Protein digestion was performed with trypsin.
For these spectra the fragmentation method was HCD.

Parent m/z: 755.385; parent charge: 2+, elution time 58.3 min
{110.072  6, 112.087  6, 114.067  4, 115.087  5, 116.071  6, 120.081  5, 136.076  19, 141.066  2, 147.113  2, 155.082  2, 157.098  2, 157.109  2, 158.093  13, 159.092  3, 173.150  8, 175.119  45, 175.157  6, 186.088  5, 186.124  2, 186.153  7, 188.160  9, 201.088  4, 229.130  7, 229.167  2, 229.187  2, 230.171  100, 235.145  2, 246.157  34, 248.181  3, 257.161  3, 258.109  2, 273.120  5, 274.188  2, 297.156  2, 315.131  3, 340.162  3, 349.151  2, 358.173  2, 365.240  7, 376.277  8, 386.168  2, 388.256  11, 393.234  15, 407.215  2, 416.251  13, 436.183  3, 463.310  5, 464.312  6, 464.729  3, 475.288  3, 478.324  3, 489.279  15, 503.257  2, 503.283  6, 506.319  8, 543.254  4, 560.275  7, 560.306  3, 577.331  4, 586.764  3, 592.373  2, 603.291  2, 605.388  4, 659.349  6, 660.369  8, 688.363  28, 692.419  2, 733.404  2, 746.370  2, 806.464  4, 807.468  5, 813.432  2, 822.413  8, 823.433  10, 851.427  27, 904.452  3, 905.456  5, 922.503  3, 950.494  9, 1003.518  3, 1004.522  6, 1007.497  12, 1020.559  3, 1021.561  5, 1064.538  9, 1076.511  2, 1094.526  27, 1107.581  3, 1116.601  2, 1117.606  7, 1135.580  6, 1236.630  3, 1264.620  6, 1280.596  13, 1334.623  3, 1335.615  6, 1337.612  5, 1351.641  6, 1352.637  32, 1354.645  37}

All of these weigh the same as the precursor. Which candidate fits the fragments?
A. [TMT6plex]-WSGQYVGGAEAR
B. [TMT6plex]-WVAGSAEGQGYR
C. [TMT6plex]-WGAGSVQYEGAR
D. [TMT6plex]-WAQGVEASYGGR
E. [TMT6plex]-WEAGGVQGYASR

A
Tally of matched b and y ions: 16 for A, 3 for B, 7 for C, 3 for D and 3 for E.

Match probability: 0.99
Annotated peaks: y1 175.119, y2 246.157, y5 503.257, y6 560.275, y7 659.349, y8 822.413, y11 1094.526, b1 416.251, b2 503.283, b3 560.306, b4 688.363, b5 851.427, b6 950.494, b8 1064.538, b9 1135.580, b10 1264.620, y1-H2O 157.109, y1-NH3 158.093, y2-NH3 229.130, y3-NH3 358.173, y6-NH3 543.254, y11-H2O 1076.511, a1 388.256, a2 475.288, a4 660.369, a5 823.433, a6 922.503, a9 1107.581, a10 1236.630, int GGA 186.088, int GAE 258.109, int SGQ 273.120, int GGAE 315.131, int GQY 349.151, int SGQY 436.183, immonium R-NH3 112.087, immonium Y 136.076, immonium W 159.092, intact tag 230.171